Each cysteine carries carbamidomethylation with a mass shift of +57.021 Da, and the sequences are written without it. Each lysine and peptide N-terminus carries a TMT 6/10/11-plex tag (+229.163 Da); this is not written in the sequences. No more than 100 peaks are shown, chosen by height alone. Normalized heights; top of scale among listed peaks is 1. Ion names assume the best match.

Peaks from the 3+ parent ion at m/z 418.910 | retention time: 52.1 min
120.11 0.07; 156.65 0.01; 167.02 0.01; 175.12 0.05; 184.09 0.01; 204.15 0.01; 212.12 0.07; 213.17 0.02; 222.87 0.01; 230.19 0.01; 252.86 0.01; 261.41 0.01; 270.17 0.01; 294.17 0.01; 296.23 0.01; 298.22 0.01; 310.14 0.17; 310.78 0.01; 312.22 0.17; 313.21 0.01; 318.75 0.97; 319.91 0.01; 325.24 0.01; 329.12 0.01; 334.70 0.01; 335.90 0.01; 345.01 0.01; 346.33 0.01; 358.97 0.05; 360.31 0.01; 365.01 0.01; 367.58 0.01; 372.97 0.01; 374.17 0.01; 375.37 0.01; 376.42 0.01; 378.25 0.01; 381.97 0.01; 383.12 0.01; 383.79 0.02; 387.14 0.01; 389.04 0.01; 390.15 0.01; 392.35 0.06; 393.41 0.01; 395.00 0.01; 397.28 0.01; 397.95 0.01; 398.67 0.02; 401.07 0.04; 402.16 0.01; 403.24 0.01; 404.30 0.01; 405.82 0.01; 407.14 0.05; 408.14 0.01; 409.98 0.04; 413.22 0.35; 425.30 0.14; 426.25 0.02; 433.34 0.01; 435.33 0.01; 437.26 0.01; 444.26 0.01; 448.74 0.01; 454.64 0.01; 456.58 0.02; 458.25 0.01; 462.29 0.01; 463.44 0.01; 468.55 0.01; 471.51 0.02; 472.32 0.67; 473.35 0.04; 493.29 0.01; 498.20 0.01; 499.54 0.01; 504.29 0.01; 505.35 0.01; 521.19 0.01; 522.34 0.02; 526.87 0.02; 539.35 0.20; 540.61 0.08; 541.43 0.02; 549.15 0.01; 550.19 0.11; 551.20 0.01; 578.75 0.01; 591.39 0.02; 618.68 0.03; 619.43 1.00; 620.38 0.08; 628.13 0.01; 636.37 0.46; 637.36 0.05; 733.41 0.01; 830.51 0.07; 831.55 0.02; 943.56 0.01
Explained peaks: F immonium at 120.11 | y1 at 175.12 | b3²⁺ or y5-NH3²⁺ at 310.14 | y2 at 312.22 | y5²⁺ at 318.75 | b4²⁺ at 358.97 | y6²⁺ at 392.35 | p-H2O³⁺ at 413.22 | y3 at 425.30 | y3 isotope at 426.25 | b2 or b6²⁺ at 472.32 | y4-NH3 at 522.34 | y4 at 539.35 | b3 at 619.43 | b3 isotope at 620.38 | y5 at 636.37 | y5 isotope at 637.36 | b5 at 830.51 | b5 isotope at 831.55
First choice: EIFPNLHR
Probability correct: 99%
Calculated mass: 1253.7083 Da
Share of listed intensity explained: 81%
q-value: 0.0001
From protein: Malignant fibrous histiocytoma-amplified sequence 1 (MFHAS1, Q9Y4C4)
Organism: Homo sapiens
Measured neutral mass: 1253.708 Da

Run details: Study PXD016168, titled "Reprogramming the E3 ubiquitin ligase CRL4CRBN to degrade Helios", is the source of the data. The biological material was derived from Homo sapiens. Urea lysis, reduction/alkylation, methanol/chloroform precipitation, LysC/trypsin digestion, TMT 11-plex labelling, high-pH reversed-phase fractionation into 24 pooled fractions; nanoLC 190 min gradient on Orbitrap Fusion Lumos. Sample details: run type: fraction series; strain: Jurkat; material: cells; health: T-cell acute lymphoblastic leukemia cell line; time: 4 hours; tmt channels: vehicle (DMSO) x3, ALV1 1 µM, ALV2 1 µM; fraction: 11. Peptides were produced with trypsin as the protease. MS instrument: Orbitrap Fusion Lumos | fragmentation: CID. MS2 resolution: low (0.5 m/z tolerance).